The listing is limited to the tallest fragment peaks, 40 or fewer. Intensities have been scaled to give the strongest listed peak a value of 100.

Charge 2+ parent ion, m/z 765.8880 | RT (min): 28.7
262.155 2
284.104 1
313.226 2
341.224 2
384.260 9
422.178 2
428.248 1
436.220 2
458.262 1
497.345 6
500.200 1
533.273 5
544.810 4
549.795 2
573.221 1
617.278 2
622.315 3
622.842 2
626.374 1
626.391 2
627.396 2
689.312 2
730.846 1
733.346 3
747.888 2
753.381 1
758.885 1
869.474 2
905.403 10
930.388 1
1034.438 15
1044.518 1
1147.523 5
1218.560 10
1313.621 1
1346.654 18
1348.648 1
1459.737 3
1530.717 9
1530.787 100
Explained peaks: y4 533.273, y6 +AE 733.346, y8 +GD 905.403, y9 +E 1034.438, y10 +L 1147.523, y11 +A 1218.560, y12 +K 1346.654, y13 +L 1459.737, b3 +ALK 313.226, b4 +A 384.260, b5 +L 497.345, b6 +E 626.391, b9 +GDA 869.474, b12 +EWE 1313.621
Possible peptides:
1) ALKALEGDAEWEAK (99%)
Elemental formula: C68H107N17O23 | Mass error: -7.3 ppm | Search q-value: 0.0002 | Protein: Elongation factor Tu (tufA, P0A6N3) | Protein positions: 175-188 | Termini: one end was not made by the enzyme | Order not shown by the fragments: G7-D8, W11-E12, A13-K14

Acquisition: Species listed for the study: Saccharomyces cerevisiae and Escherichia coli str. K-12 substr. W3110. Digestion protease: trypsin. MS used: Bruker Daltonics timsTOF series.